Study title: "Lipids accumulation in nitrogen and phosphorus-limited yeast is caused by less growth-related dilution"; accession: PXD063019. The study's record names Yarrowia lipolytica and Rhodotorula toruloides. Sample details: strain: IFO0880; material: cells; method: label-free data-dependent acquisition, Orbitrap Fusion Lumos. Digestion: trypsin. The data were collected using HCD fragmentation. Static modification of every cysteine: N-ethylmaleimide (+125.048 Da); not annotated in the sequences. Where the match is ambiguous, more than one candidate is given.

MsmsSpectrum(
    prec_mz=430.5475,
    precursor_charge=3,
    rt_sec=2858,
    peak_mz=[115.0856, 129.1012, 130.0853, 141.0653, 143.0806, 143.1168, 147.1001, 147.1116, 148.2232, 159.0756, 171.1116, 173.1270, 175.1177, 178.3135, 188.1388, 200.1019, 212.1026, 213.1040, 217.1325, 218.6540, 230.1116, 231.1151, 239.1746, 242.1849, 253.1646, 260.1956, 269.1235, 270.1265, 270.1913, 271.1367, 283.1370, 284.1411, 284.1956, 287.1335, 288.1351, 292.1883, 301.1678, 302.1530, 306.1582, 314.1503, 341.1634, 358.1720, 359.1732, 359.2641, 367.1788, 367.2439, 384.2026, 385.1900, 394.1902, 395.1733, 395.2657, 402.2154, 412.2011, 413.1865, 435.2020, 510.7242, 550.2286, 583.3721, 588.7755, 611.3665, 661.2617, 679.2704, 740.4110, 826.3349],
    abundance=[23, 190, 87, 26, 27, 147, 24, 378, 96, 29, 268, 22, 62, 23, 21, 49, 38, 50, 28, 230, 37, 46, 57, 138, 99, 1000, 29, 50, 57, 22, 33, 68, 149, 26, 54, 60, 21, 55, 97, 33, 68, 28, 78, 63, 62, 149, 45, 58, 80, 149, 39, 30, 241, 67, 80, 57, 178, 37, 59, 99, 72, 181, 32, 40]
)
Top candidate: LRPPFEDEMR (confidence 99%)
Chemical formula: C56H88N16O17S | Calculated mass: 1288.6234 Da | Intensity explained: 22% | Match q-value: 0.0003 | Order not fixed by the main ion series: none
Peaks accounted for: 175.1177: y1, 253.1646: b2-NH3, 270.1913: b2, 306.1582: y2, 367.2439: b3, 435.2020: y3, 510.7242: y8^2+, 550.2286: y4, 583.3721: a5, 588.7755: y9^2+, 611.3665: b5, 661.2617: y5-H2O, 679.2704: y5, 740.4110: b6, 826.3349: y6